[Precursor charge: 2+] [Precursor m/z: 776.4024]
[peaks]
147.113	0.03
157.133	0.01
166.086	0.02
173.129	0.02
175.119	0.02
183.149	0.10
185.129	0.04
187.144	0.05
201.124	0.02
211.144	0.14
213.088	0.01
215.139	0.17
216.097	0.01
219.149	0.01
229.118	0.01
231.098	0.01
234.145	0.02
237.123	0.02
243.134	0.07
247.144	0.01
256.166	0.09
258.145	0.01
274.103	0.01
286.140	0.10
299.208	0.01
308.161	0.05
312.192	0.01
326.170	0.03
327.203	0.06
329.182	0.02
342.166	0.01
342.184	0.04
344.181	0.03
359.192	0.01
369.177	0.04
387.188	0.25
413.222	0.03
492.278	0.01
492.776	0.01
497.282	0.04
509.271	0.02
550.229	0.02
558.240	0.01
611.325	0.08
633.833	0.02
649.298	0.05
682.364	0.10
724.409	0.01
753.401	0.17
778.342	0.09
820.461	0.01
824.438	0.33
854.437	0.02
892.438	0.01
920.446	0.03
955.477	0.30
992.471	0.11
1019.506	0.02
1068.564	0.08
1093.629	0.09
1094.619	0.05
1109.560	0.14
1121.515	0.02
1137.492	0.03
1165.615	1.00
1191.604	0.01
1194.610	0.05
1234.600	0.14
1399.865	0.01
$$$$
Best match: GDITPLMAAANGGHVK [99%]
Mods: none | Molecular formula: C66H110N20O21S | Precursor mass error: +1.8 ppm | Matched intensity: 67% | Bond coverage: 10 of 15 | From protein: Ankyrin repeat domain-containing protein 17 (Ankrd17, Q99NH0)
Matched peaks:
y1: 147.11
internal PL-CO: 183.15
internal IT-CO: 187.14
internal DI-CO: 201.12
internal PL: 211.14
internal IT: 215.14
internal DI: 229.12
a3: 258.15
b3: 286.14
internal ITP: 312.19
internal PLM: 342.18
a4: 359.19
b4-H2O: 369.18
b4: 387.19
internal PLMA: 413.22
y5: 497.28
y6: 611.33
y13 2+: 633.83
y7: 682.36
y8: 753.40
y9: 824.44
y10: 955.48
y11: 1068.56
y12: 1165.62

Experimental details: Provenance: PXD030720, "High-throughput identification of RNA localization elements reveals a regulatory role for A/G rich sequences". Source species: Mus musculus. Experimental condition: material: RNA pull-down eluate from differentiated neuronal cell lysate; extract: desthiobiotinylated RNA affinity purification. Protein cleavage by trypsin. Instrument for these spectra: Q Exactive HF. Processing: isotope clusters collapsed and converted to charge 1; other peaks left as measured.